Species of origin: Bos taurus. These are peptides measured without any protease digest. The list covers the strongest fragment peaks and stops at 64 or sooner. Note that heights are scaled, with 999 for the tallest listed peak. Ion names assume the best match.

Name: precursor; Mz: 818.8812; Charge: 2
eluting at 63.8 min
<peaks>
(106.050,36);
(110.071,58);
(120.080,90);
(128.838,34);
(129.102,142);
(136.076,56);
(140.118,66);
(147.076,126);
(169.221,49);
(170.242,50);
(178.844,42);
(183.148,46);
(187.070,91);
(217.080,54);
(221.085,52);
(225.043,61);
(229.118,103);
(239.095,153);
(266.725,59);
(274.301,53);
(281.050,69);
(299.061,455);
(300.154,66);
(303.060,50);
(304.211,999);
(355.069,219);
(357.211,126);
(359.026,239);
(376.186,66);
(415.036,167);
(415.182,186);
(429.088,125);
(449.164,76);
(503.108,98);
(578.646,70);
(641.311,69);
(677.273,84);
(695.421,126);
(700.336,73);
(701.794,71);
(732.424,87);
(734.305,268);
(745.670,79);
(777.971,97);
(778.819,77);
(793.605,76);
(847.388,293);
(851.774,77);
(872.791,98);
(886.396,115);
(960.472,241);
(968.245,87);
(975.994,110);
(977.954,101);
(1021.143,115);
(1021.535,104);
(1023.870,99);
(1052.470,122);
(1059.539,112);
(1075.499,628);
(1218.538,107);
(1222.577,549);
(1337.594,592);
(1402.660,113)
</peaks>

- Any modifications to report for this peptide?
  Modifications to report: none.

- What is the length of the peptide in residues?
  14 amino acid residues.

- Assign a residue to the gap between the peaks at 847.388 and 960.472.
  The difference is 113.084, which corresponds to leucine or isoleucine (L/I), residue mass 113.084.

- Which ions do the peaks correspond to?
  734.305 y6, 847.388 y7, 960.472 y8, 1075.499 y9, 1222.577 y10, 1337.594 y11, 187.070 b2, 300.154 b3, 415.182 b4, 677.273 b6, 1059.539 b9, 1402.660 b12, 217.080 y2-H2O, 376.186 int IDF, 120.080 F immonium

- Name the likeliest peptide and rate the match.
  ADIDFDIIRNDNDT (firm, 99%)

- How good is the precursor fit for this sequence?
  The calculated m/z comes out at 818.8761, for an error of +6.2 ppm.

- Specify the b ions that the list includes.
  b2, b3, b4, b6, b9 and b12.

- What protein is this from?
  Filamin A (FLNA, F1N169), residues 820 to 833.

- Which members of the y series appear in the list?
  y6, y7, y8, y9, y10 and y11.